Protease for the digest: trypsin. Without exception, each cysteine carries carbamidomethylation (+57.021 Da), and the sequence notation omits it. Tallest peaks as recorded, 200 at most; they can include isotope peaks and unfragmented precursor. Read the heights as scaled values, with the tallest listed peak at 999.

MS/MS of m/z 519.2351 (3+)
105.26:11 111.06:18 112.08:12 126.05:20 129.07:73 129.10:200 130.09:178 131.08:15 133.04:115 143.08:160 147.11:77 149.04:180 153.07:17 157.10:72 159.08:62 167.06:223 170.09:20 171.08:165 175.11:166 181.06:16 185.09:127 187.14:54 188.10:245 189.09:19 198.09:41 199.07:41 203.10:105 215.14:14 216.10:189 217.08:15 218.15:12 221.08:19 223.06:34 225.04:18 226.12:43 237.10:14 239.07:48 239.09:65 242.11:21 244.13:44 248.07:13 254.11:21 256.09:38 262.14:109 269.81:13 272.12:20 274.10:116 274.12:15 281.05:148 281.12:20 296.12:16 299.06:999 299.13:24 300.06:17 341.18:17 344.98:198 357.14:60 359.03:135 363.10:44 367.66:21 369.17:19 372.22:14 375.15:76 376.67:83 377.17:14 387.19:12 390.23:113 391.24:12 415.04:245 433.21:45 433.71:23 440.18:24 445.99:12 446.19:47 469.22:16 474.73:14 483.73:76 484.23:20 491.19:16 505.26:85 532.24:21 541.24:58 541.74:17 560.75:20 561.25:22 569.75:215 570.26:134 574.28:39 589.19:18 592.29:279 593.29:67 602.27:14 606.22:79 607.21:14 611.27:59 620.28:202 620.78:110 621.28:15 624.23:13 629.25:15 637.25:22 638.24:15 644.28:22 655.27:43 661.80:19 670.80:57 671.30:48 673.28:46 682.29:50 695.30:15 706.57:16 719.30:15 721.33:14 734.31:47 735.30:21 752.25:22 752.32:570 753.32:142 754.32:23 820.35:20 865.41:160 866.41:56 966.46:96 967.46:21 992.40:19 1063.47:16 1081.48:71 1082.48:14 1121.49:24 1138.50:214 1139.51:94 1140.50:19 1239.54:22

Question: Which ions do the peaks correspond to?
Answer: 147.11 is y1+, 262.14 is y2+, 390.23 is y3+, 505.26 is y4+, 592.29 is y5+, 752.32 is y6+, 376.67 is y6++, 865.41 is y7+, 433.21 is y7++, 966.46 is y8+, 483.73 is y8++, 1081.48 is y9+, 541.24 is y9++, 1138.50 is y10+, 569.75 is y10++, 1239.54 is y11+, 620.28 is y11++, 670.80 is y12++, 721.33 is y13++, 216.10 is b2+, 129.10 is y1-H2O+, 130.09 is y1-NH3+, 244.13 is y2-H2O+, 372.22 is y3-H2O+, 574.28 is y5-H2O+, 734.31 is y6-H2O+, 735.30 is y6-NH3+, 367.66 is y6-H2O++, 474.73 is y8-H2O++, 1063.47 is y9-H2O+, 532.24 is y9-H2O++, 560.75 is y10-H2O++, 611.27 is y11-H2O++, 661.80 is y12-H2O++, 198.09 is b2-H2O+, 199.07 is b2-NH3+, 299.13 is b3-H2O+, 673.28 is b7-H2O+, 188.10 is a2+, 131.08 is internal TG-CO, 159.08 is internal TG, 175.11 is internal TT-CO, 185.09 is internal TT-H2O, 187.14 is internal TL-CO, 189.09 is internal DT-CO, 203.10 is internal TT, 215.14 is internal TL, 217.08 is internal DT, 248.07 is internal CS, 256.09 is internal TGD-H2O, 274.10 is internal TGD, 274.12 is internal LC, 363.10 is internal CSD, 375.15 is internal TTGD, 387.19 is internal GDTL, 446.19 is internal SDKD, 491.19 is internal CSDK, 133.04 is immonium C(cam), 377.17 is y6++ M+1, 391.24 is y3+ M+1, 433.71 is y7++ M+1, 484.23 is y8++ M+1, 541.74 is y9++ M+1, 561.25 is y10-H2O++ M+1, 570.26 is y10++ M+1, 593.29 is y5+ M+1, 620.78 is y11++ M+1, 621.28 is y11++ M+2, 671.30 is y12++ M+1, 753.32 is y6+ M+1, 754.32 is y6+ M+2, 866.41 is y7+ M+1, 967.46 is y8+ M+1, 1082.48 is y9+ M+1, 1139.51 is y10+ M+1, 1140.50 is y10+ M+2

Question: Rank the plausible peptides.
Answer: NTTTGDTLCSDKDK
Confidence: 99%

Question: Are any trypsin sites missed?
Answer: No cut occurred after K12, so the count is 1.

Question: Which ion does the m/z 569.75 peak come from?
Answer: That peak, m/z 569.75, is y10++: the last 10 residues (GDTLCSDKDK), charge 2+.

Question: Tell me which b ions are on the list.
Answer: b2.